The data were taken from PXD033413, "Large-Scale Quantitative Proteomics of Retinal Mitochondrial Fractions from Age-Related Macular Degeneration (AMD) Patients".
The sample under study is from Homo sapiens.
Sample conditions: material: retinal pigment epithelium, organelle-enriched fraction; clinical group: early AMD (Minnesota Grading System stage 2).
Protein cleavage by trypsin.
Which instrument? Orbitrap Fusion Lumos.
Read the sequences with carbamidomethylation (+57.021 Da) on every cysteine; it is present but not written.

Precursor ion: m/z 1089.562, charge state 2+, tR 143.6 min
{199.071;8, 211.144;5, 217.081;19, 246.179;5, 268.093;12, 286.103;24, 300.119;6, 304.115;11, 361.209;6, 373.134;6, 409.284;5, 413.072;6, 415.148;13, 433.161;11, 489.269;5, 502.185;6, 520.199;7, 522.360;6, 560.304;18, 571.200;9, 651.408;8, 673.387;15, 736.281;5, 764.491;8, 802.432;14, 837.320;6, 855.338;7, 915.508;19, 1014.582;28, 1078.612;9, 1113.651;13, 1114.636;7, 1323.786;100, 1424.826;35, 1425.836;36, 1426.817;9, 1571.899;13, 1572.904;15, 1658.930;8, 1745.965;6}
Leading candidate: DTSESSFTPLVVIELAQDVK
Estimated probability: 99%
PTMs: none | Chemical formula: C96H156N22O35 | Intensity explained: 84% | Bond coverage: 16 of 19 | Source protein: Anoctamin-10 (ANO10, Q9NW15) | Protein's organism: Homo sapiens
Marked peaks:
  199.071 b2-H2O
  211.144 int PL
  217.081 b2
  246.179 y2
  286.103 b3-H2O
  304.115 b3
  361.209 y3
  409.284 int PLVV
  415.148 b4-H2O
  433.161 b4
  489.269 y4
  502.185 b5-H2O
  560.304 y5
  651.408 int PLVVIE
  673.387 y6
  736.281 b7-H2O
  802.432 y7
  837.320 b8-H2O
  855.338 b8
  915.508 y8
  1014.582 y9
  1113.651 y10
  1323.786 y12
  1424.826 y13
  1425.836 y13 13C
  1571.899 y14
  1572.904 y14 13C
  1658.930 y15
  1745.965 y16